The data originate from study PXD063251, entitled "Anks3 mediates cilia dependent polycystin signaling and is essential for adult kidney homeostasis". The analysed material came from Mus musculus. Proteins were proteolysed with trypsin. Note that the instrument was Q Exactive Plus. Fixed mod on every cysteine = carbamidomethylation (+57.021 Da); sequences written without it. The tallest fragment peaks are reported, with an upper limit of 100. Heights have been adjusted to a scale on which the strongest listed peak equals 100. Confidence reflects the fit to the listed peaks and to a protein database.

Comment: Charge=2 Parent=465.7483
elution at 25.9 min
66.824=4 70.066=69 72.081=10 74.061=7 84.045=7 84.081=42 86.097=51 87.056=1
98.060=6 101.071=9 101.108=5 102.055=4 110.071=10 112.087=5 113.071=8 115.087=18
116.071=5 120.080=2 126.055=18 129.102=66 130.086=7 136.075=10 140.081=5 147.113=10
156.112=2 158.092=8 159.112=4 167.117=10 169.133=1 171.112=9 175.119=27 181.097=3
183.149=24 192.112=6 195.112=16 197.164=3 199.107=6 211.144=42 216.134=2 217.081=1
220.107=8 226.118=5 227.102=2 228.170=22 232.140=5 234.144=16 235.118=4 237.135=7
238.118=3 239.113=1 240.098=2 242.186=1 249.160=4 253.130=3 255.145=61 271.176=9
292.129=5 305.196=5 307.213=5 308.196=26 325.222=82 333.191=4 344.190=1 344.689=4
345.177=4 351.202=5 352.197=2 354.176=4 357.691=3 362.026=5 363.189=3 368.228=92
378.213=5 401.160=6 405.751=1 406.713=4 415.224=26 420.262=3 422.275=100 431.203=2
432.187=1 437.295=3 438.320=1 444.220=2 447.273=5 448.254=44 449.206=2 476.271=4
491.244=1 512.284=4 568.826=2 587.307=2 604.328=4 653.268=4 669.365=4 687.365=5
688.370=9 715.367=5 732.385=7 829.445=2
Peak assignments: 147.113: y1 +K, 234.144: y2 +S, 363.189: y3 +E, 476.271: y4 +L, 604.328: y5 +Q, 732.385: y6 +Q, 829.445: y7 +P, 415.224: y7(2+), 199.107: b2 +TP, 129.102: y1-H2O, 130.086: y1-NH3, 216.134: y2-H2O, 345.177: y3-H2O, 587.307: y5-NH3, 715.367: y6-NH3, 357.691: y6-H2O(2+), 406.713: y7-NH3(2+), 181.097: b2-H2O, 74.061: a1, 171.112: a2, 354.176: internal-PQQ, 70.066: Imm-P, 84.045: Imm-E-H2O, 84.081: Imm-K-NH3, 86.097: Imm-L/I, 101.071: Imm-Q, 101.108: Imm-K, 102.055: Imm-E
Best candidate: TPQQLESK - secure
Modified residues: none
Chemical formula: C39H67N11O15
Theoretical neutral mass: 929.4818 Da
Bonds covered: 7 of 7
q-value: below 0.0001
From protein: Eukaryotic translation initiation factor 5B (Eif5b, Q05D44)
Protein's organism: Mus musculus
Neutral mass: 929.482 Da